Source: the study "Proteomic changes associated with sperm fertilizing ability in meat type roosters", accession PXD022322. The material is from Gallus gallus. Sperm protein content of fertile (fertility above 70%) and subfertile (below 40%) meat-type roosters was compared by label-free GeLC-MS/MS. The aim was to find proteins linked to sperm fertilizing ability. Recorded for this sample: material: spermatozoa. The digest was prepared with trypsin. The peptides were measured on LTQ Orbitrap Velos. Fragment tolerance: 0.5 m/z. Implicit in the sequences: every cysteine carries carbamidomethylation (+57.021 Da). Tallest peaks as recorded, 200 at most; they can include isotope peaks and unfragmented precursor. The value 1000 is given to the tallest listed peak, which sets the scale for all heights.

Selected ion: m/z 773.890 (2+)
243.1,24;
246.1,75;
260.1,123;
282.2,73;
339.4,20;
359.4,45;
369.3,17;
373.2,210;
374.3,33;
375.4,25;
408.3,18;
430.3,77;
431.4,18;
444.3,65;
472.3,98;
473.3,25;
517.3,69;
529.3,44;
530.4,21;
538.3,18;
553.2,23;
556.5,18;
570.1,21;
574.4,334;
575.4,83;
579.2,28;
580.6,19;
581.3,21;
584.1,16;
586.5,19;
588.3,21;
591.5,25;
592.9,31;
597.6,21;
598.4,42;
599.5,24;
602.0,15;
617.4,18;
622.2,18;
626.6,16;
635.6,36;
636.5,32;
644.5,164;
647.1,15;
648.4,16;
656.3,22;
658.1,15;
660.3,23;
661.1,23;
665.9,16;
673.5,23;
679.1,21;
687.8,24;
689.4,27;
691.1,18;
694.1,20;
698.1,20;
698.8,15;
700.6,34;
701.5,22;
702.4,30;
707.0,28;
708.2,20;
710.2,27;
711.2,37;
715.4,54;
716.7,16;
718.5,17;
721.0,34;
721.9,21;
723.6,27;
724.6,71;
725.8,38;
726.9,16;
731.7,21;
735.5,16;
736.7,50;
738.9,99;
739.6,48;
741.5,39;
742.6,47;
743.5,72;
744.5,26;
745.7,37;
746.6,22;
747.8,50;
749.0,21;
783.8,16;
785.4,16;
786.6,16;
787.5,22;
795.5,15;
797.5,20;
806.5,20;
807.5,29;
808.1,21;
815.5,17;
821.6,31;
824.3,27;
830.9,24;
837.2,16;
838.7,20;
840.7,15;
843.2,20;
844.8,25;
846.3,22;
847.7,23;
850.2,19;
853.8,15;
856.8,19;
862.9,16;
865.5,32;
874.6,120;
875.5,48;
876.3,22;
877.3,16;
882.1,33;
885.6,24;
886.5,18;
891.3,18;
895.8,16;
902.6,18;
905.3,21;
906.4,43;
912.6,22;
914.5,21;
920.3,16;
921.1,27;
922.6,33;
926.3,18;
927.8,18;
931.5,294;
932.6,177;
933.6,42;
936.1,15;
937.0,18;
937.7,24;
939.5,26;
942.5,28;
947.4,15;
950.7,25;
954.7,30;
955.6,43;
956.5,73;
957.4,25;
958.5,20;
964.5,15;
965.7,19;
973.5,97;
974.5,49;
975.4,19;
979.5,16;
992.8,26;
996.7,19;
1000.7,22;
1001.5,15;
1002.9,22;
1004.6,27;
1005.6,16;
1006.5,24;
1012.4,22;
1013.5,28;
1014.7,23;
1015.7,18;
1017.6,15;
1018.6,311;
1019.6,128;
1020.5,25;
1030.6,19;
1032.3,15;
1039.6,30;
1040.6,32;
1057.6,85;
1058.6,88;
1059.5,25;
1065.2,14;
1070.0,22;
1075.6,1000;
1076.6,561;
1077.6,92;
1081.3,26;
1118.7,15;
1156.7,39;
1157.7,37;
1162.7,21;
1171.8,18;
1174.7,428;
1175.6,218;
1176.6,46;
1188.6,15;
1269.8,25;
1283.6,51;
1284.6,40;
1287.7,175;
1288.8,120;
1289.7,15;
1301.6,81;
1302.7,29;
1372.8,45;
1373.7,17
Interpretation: VCIVGSGNWGSAIAR
Match confidence: firm
Formula: C66H107N21O20S; Calculated mass: 1545.7722 Da; Share of listed intensity explained: 60%; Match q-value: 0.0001; Species: Gallus gallus; Neutral mass: 1545.765 Da; Order not fixed by the main ion series: V1-C2, N8-W9, A12-I13
Fragment ions: y2 246.1, b2 260.1, b3 373.2, b3 iso1 374.3, y4 430.3, y4 iso1 431.4, a4 444.3, b4 472.3, b4 iso1 473.3, y5 517.3, b5 529.3, b5 iso1 530.4, y6 574.4, y6 iso1 575.4, a6 588.3, b6-18 598.4, y13^2 644.5, y7-17 743.5, y7-17 iso1 744.5, y8 874.6, y8 iso1 875.5, y9-17 914.5, y9 931.5, y9 iso1 932.6, b9-18 955.6, b9-17 956.5, b9-17 iso1 957.4, b9 973.5, b9 iso1 974.5, b10-17 1013.5, y10 1018.6, y10 iso1 1019.6, y11-18 1057.6, y11-17 1058.6, y11-17 iso1 1059.5, y11 1075.6, y11 iso1 1076.6, y12 1174.7, y12 iso1 1175.6, y13 1287.7, y13 iso1 1288.8, b13 1301.6, b13 iso1 1302.7, b14 1372.8, b14 iso1 1373.7